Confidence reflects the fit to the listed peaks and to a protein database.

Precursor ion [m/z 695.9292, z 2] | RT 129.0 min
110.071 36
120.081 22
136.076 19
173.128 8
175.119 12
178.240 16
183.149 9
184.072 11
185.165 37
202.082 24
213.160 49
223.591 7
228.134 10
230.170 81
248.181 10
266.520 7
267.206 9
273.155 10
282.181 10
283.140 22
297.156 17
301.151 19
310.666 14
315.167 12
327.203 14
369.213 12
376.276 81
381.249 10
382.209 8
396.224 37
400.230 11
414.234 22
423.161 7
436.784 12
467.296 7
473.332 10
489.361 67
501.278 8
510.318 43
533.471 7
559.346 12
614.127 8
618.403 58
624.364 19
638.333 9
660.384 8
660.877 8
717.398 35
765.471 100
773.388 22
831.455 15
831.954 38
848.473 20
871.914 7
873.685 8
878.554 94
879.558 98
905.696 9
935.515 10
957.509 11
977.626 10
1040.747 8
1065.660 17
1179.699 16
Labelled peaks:
376.276 → y1 +K[+229.1629]
489.361 → y2 +L
618.403 → y3 +E
765.471 → y4 +F
878.554 → y5 +L
977.626 → y6 +V
213.160 → b2 +VL
327.203 → b3 +N
414.234 → b4 +S
396.224 → b4-H2O
185.165 → a2
184.072 → internal NS-H2O
202.082 → internal NS
228.134 → internal LN
283.140 → internal NSV-H2O
297.156 → internal LNS-H2O
301.151 → internal NSV
315.167 → internal LNS
120.081 → imm. F
230.170 → intact tag
879.558 → y5 M+1
Call: VLNSVLFELK[+229.1629] - near certain
Precursor mass error: +0.3 ppm
Matched intensity: 60%
Cleavages seen: 8 of 9
Protein match: Angiotensinogen (AGT, A0ABI7XUA2)
Observed mass: 1389.844 Da
Order not fixed by the main ion series: V1-L2

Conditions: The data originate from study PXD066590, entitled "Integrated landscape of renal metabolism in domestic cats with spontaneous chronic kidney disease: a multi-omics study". Sample from Felis catus. The sample: material: kidney medulla. The digestion used trypsin. The mass spectrometer used for acquisition was Orbitrap Fusion Lumos.